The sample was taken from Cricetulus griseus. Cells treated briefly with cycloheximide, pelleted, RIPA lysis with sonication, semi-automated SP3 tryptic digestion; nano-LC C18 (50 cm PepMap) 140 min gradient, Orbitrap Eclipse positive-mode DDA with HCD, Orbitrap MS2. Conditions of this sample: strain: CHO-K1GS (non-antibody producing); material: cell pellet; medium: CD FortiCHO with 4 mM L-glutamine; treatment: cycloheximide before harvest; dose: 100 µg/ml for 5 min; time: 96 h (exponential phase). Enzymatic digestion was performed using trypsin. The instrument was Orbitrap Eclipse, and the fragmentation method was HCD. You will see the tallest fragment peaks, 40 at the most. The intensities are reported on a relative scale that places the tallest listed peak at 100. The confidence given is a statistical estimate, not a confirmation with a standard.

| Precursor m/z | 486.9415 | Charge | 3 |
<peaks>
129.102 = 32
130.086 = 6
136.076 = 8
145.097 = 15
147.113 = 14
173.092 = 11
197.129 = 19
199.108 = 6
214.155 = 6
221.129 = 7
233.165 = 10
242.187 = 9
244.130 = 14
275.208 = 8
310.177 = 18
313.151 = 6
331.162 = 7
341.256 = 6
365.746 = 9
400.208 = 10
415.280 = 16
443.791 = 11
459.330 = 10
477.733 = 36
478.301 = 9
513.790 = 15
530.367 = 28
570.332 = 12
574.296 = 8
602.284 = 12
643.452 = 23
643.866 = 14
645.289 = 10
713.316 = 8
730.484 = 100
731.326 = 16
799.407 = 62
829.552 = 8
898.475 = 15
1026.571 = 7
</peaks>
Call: ATFIKVPQNQQGK
Posterior probability: 0.99
Other possibilities: none close
Modified residues: none; Theoretical neutral mass: 1457.7991 Da; Mass error: +2.5 ppm; Stretches of unproven order: A1-T2, P7-Q8, N9-G12
Marked peaks: 147.113 [y1 +K] | 574.296 [y5] | 799.407 [y7 +PQ] | 400.208 [y7 2+] | 898.475 [y8 +V] | 1026.571 [y9 +K] | 513.790 [y9 2+] | 570.332 [y10 2+ +I] | 643.866 [y11 2+ +F] | 173.092 [b2 +AT] | 129.102 [y1-H2O] | 130.086 [y1-NH3] | 145.097 [a2] | 341.256 [internal IKV]
Further peaks fit a co-eluting peptide: SGVSLAALKK/2 at m/z 487.31, with 244.130 [b3] | 275.208 [y2] | 331.162 [b4] | 459.330 [y4] | 530.367 [y5] | 643.452 [y6] | 730.484 [y7] | 829.552 [y8]